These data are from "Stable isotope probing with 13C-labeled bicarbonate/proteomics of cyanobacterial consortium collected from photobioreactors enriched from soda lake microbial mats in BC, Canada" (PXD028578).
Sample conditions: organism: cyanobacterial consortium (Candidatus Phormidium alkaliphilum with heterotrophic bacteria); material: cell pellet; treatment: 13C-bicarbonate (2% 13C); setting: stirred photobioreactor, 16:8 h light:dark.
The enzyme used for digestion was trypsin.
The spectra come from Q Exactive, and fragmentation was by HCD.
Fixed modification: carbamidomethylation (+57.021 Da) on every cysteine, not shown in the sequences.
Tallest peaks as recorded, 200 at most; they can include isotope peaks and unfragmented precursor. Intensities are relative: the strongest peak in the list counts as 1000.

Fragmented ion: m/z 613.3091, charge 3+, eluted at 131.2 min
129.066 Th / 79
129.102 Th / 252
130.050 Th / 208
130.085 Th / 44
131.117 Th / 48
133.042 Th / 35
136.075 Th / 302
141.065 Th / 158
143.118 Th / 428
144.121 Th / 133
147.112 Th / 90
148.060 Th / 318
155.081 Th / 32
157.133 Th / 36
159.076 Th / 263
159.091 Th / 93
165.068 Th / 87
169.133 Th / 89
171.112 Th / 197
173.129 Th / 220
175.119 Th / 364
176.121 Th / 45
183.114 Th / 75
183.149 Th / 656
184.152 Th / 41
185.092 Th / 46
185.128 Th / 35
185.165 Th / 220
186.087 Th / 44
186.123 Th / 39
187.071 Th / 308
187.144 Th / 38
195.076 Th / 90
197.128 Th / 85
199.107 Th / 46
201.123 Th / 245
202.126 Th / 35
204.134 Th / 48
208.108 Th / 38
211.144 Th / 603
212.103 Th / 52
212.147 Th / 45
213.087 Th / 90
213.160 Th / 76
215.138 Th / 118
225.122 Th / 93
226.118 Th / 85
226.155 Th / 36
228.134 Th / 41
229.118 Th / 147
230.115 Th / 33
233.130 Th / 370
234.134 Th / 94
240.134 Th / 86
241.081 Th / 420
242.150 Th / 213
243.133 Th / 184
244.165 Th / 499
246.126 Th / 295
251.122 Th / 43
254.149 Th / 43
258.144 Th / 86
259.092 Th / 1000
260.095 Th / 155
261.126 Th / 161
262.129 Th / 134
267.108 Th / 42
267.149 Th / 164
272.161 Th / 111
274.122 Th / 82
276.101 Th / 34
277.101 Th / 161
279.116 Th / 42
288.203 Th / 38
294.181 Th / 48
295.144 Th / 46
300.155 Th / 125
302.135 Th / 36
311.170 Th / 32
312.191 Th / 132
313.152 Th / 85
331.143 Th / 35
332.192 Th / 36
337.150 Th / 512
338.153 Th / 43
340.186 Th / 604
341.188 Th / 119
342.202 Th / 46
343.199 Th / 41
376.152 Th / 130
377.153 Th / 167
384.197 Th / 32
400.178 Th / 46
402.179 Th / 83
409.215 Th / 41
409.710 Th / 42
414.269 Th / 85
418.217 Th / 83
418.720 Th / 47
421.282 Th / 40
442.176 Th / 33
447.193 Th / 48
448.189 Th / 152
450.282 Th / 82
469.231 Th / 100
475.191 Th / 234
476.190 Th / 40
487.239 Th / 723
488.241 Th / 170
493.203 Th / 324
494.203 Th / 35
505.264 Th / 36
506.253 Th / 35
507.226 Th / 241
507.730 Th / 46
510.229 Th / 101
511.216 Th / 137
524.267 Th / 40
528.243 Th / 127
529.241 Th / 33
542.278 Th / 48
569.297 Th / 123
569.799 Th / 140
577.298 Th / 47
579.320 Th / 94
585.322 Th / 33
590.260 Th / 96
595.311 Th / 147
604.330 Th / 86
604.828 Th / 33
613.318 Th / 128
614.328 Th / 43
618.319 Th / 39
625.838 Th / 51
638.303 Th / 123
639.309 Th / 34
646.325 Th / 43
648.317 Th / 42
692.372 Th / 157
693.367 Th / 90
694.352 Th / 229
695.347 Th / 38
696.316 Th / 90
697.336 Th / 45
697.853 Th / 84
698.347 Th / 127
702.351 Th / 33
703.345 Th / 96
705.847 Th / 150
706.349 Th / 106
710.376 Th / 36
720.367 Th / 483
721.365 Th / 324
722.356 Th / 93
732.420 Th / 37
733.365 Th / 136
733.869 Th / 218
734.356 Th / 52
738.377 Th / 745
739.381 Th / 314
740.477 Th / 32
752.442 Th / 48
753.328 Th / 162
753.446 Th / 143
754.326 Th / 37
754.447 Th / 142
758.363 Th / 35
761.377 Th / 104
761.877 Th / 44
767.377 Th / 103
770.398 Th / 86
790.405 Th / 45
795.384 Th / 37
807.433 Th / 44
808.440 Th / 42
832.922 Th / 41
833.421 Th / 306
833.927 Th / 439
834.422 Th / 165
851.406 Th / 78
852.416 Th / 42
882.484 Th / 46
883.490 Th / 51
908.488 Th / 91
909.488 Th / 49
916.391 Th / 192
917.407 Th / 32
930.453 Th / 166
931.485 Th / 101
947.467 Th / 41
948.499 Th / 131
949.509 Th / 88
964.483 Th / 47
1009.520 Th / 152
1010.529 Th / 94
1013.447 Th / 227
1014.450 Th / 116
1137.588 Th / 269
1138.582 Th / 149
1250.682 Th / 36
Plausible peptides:
* GELQCIGATTLDEFRK (prob. 0.90)
Molecular formula: C78H128N22O27S; Calculated mass: 1836.9040 Da; Error: +0.8 ppm; Share of listed intensity explained: 13%; Backbone bonds with an ion: 12 of 15; Neutral mass: 1836.905 Da; Order not shown by the fragments: G1-E2, G7-A8, F14-R15
Assigned peaks:
129.102  y1-H2O
130.085  y1-NH3
133.042  immonium C(cam)
147.112  y1
159.076  a2
187.071  b2
272.161  a3
300.155  b3
450.282  y3
505.264  y8++
569.297  y10++
569.799  y10++ isotope
579.320  y4
625.838  y11++
694.352  y5
697.336  y12-NH3++
705.847  y12++
706.349  y12++ isotope
761.377  y13-NH3++
761.877  y13-NH3++ isotope
790.405  y6-NH3
807.433  y6
808.440  y6 isotope
908.488  y7
909.488  y7 isotope
1009.520  y8
1010.529  y8 isotope
1137.588  y10
1138.582  y10 isotope
1250.682  y11